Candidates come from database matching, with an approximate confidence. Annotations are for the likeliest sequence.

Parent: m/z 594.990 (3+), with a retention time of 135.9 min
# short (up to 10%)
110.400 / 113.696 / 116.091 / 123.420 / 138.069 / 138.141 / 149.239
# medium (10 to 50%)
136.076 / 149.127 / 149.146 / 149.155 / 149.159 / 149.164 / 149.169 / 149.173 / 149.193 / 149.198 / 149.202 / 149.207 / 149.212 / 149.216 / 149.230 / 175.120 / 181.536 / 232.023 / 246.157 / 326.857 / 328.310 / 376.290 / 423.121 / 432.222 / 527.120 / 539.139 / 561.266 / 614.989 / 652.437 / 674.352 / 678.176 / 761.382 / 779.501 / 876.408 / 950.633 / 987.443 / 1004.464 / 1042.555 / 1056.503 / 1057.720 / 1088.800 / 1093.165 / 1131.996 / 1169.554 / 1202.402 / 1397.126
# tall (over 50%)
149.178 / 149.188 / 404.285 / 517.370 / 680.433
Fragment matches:
  136.076 Imm-Y
  175.120 y1
  246.157 y2
  376.290 a1
  404.285 b1
  432.222 y4
  517.370 b2
  561.266 y5
  652.437 a3
  674.352 y6
  680.433 b3
  761.382 y7
  779.501 b4
  876.408 y8
  987.443 y9-NH3
  1004.464 y9
Rank 1: (tmtpro)-VLYVQDSLEGEAR, 0.99
Elemental formula: C72[13C]7H128N18[15N]2O26
Monoisotopic mass: 1781.9484 Da
Explained intensity: 44%
Bonds covered: 11 of 12
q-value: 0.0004
Protein match: Prolyl endopeptidase (Prep, Q9QUR6)
Organism: Mus musculus
Residues whose order the peaks leave open: G10-E11

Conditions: The sample was obtained from Mus musculus. Recorded for this sample: strain: Ts65Dn x B6C3F1 offspring; material: cerebral cortex synaptic fraction; extract: Triton-insoluble synaptic fraction. Digestion protease: trypsin. Tandem mass spectra were obtained on Orbitrap Fusion.